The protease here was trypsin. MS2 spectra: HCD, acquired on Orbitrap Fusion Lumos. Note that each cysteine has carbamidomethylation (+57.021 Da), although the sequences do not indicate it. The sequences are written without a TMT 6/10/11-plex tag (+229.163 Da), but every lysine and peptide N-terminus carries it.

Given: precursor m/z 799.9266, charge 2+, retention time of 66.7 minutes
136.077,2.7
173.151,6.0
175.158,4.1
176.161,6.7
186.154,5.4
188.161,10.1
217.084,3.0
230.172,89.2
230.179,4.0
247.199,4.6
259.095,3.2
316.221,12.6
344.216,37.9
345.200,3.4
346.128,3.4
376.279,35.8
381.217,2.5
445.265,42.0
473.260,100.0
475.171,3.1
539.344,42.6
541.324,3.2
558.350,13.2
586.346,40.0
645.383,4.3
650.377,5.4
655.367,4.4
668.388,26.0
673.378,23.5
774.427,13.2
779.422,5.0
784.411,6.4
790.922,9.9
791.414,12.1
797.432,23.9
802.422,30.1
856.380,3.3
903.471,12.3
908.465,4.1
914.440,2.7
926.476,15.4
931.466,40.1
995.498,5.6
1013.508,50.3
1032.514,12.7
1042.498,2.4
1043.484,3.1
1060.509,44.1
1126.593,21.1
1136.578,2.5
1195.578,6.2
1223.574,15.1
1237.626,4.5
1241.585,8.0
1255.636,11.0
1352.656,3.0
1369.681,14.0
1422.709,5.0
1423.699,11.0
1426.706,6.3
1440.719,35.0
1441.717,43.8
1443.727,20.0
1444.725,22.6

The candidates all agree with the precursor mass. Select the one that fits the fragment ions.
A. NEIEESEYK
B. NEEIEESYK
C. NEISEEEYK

(C)

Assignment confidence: confident, 99%
Peak labels: y1+ = 376.279, y2+ = 539.344, y3+ = 668.388, y4+ = 797.432, y5+ = 926.476, y6+ = 1013.508, y7+ = 1126.593, y8+ = 1255.636, b1+ = 344.216, b2+ = 473.260, b3+ = 586.346, b4+ = 673.378, b5+ = 802.422, b6+ = 931.466, b7+ = 1060.509, b8+ = 1223.574, y3-H2O+ = 650.377, y4-H2O+ = 779.422, y5-H2O+ = 908.465, y6-H2O+ = 995.498, y8-H2O+ = 1237.626, b4-H2O+ = 655.367, b5-H2O+ = 784.411, b6-NH3+ = 914.440, b7-H2O+ = 1042.498, b7-NH3+ = 1043.484, a1+ = 316.221, a2+ = 445.265, a3+ = 558.350, a4+ = 645.383, a5+ = 774.427, a6+ = 903.471, a7+ = 1032.514, a8+ = 1195.578, precursor-H2O++ = 790.922, precursor-NH3++ = 791.414, int SE = 217.084, int EE = 259.095, int SEE = 346.128, int SEEE = 475.171, Imm-Y = 136.077, whole tag = 230.172